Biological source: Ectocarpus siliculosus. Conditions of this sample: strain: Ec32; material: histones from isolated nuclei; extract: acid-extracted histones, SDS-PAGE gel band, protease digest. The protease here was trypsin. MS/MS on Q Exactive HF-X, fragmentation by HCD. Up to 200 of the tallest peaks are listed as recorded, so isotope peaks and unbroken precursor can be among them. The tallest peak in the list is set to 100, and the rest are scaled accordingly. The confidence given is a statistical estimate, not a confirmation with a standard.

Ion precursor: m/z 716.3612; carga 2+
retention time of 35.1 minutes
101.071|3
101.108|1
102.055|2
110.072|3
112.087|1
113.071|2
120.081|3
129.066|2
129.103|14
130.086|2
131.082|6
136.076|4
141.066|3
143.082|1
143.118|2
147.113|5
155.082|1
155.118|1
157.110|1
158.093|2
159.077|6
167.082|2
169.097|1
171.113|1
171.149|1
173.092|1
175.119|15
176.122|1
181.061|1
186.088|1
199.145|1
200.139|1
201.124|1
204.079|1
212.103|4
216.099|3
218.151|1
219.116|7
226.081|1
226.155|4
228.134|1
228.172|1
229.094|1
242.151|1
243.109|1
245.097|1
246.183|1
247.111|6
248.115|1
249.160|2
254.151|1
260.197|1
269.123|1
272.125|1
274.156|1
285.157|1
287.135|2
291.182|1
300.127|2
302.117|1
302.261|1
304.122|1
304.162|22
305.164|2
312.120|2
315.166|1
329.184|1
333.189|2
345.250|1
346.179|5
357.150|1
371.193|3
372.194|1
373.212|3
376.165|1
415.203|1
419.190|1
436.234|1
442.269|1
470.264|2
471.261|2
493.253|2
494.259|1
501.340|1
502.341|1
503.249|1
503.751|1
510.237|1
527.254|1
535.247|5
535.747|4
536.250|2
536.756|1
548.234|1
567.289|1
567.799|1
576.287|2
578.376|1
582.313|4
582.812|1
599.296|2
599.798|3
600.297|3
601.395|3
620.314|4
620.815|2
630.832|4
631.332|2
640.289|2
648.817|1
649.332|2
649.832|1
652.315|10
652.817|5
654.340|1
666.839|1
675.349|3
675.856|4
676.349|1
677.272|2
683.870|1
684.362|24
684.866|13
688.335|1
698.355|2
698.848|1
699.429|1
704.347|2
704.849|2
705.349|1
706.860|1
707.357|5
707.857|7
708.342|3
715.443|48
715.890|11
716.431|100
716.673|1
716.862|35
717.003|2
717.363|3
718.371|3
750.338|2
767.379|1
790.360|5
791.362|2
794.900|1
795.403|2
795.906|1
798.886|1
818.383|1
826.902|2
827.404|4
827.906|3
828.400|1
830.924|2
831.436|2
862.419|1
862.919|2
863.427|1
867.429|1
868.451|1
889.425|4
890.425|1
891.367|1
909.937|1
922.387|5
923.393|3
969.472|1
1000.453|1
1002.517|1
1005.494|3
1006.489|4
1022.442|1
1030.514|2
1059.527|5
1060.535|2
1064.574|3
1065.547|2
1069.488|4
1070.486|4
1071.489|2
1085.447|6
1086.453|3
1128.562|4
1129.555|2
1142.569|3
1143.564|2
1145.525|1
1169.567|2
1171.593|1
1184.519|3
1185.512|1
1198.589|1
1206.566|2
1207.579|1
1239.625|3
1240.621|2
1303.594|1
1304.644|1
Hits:
#1 KPM(ox)GLVLEEDER - 99%
Modified residues: oxidation on M3; Calculated mass: 1430.7075 Da; Taxon: Ectocarpus siliculosus; Observed mass: 1430.708 Da; Order not fixed by the main ion series: none
Marked peaks: 684.36 [parent-CH4SO^2], 304.16 [y2], 175.12 [y1], 684.87 [parent-CH4SO^2+i], 652.32 [y11^2], 707.86 [parent-NH3^2], 652.82 [y11^2+i], 707.36 [parent-H2O^2], 1059.53 [y9], 790.36 [y6], 226.16 [b2], 889.43 [y7], 1128.56 [b10], 620.31 [y11-CH4SO^2], 1239.63 [y11-CH4SO], 1142.57 [y10-CH4SO], 1060.54 [y9+i], 305.16 [y2+i], 620.82 [y11-CH4SO^2+i], 1240.62 [y11-CH4SO+i], 791.36 [y6+i], 1206.57 [y10], 287.14 [y2-NH3], 1143.56 [y10-CH4SO+i], 677.27 [y5], 158.09 [y1-NH3], 102.06 [imm(E)], 548.23 [y4], 415.20 [internal PM(ox)GL], 176.12 [y1+i], 112.09 [imm(R-NH3)], 101.11 [a1], 1002.52 [y8], 419.19 [y3], 890.43 [y7+i], 1207.58 [y10+i], 157.11 [y1-H2O], 302.12 [internal PM(ox)G]